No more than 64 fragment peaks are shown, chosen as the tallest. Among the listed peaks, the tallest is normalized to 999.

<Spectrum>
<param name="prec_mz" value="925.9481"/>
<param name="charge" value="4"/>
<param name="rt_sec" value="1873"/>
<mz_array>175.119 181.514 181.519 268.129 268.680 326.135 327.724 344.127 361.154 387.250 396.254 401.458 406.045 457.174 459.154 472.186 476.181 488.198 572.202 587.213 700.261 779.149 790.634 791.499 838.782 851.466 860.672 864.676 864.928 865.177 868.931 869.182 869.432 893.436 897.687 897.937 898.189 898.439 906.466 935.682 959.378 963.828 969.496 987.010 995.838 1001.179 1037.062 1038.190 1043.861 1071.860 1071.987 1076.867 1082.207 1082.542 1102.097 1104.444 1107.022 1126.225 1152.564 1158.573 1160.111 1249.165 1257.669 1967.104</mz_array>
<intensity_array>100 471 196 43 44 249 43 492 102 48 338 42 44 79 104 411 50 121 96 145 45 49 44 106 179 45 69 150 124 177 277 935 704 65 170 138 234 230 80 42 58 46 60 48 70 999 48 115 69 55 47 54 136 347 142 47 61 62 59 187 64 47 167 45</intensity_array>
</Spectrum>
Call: [Acetyl]-ADPMDQPSTSDPVDNQIFGEQGGLRPDHPLLRR
Certainty: 0.90
Elemental formula: C157H246N48O54S; Monoisotopic mass: 3699.7700 Da; Precursor mass error: -1.8 ppm; Share of listed intensity explained: 69%; Backbone bonds with an ion: 11 of 32; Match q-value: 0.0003; Observed mass: 3699.763 Da; Stretches of unproven order: P7-D11, P12-D14, N15-D27, P29-R32
Peak assignments: y_27(3+) (1001.18), y_31(4+) 13C (869.18), y_31(4+) 13C2 (869.43), int(DPM) (344.13), int(PMDQ) (472.19), y_29(3+) 13C (1082.54), y_6(2+) (396.25), y_31(4+) (868.93), b_3 (326.14), y_32(4+) 13C2 (898.19), y_32(4+) 13C3 (898.44), y_22(3+) (838.78), y_32(4+) (897.69), y_22(2+) (1257.67), y_19(2+) (1102.10), y_32(4+) 13C (897.94), y_29(3+) (1082.21), int(PSTSD) (488.20), y_6 (791.50), int(DPMD) (459.15), y_1 (175.12), b_5 (572.20), b_4 (457.17), y_28(3+) (1043.86), y_22-NH3(2+) (1249.17), b_6 (700.26), y_5(2+) (327.72)

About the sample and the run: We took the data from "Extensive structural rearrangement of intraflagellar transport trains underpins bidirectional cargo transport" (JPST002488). Sample: Chlamydomonas reinhardtii. Recorded for this sample: strain: CC-4422 (dhc1b-3, mt+); genotype: dhc1b-3 temperature-sensitive dynein-2 heavy chain mutant; material: cilia; treatment: 34 °C for 10 hours, in situ DSSO cross-linking; medium: Tris-acetate-phosphate (TAP); extract: DSSO cross-linked peptides, size exclusion chromatography fraction; fraction: SEC B2. Digested with trypsin. MS instrument: Orbitrap Eclipse.